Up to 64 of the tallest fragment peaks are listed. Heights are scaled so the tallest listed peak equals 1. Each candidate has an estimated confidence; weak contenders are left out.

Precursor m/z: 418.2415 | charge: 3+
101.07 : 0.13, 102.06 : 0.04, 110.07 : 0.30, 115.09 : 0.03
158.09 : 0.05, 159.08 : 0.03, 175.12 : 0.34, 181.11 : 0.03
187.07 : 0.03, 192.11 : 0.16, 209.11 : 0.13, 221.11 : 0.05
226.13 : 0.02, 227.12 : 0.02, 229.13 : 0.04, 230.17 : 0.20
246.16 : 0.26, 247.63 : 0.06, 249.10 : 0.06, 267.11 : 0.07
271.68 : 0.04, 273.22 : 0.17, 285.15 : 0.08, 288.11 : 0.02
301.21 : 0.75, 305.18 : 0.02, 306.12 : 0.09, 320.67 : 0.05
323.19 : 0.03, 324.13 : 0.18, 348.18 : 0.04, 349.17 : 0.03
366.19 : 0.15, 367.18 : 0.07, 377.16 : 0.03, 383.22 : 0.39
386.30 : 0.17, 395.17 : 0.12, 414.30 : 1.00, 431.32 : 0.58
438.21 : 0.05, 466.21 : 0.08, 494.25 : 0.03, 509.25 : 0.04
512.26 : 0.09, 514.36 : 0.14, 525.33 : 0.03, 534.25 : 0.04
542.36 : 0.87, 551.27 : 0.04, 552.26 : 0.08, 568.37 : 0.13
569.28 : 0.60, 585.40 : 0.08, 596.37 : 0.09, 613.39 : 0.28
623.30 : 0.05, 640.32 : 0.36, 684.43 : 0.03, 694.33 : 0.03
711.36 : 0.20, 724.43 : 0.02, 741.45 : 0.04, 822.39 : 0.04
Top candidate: [TMT6plex]-ALQAAGEHAR 0.99
PTMs: a TMT 6/10/11-plex tag on the N-terminus
Formula: C50[13C]4H90N17[15N]O16
Bond coverage: 9 of 9
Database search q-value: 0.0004
Taxon: Desulfitobacterium hafniense
Neutral mass: 1251.703 Da
Order not fixed by the main ion series: none
Assignments:
| m/z | ion |
|---|---|
| 101.07 | imm. Q |
| 102.06 | imm. E |
| 110.07 | imm. H |
| 158.09 | y1-17 |
| 159.08 | internal GE-28 |
| 175.12 | y1 |
| 181.11 | internal HA-28 |
| 187.07 | internal GE |
| 192.11 | y3^2+ |
| 209.11 | internal HA |
| 229.13 | y2-17 |
| 230.17 | cleaved tag |
| 246.16 | y2 |
| 247.63 | y4-18^2+ |
| 249.10 | internal EH-18 |
| 267.11 | internal EH |
| 273.22 | a1 |
| 285.15 | y5^2+ |
| 301.21 | b1 |
| 306.12 | internal GEH-18 |
| 320.67 | y6^2+ |
| 324.13 | internal GEH |
| 366.19 | y3-17 |
| 383.22 | y3 |
| 386.30 | a2 |
| 395.17 | internal AGEH |
| 414.30 | b2 |
| 494.25 | y4-18 |
| 512.26 | y4 |
| 514.36 | a3 |
| 525.33 | b3-17 |
| 542.36 | b3 |
| 551.27 | y5-18 |
| 552.26 | y5-17 |
| 569.28 | y5 |
| 585.40 | a4 |
| 596.37 | b4-17 |
| 613.39 | b4 |
| 623.30 | y6-17 |
| 640.32 | y6 |
| 684.43 | b5 |
| 694.33 | y7-17 |
| 711.36 | y7 |
| 724.43 | b6-17 |
| 741.45 | b6 |
| 822.39 | y8-17 |

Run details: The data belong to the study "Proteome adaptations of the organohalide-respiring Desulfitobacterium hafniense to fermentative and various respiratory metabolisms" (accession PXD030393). Organism of origin: Desulfitobacterium hafniense DCB-2. Digested with trypsin. How were the spectra acquired? On Orbitrap Fusion Lumos, using HCD.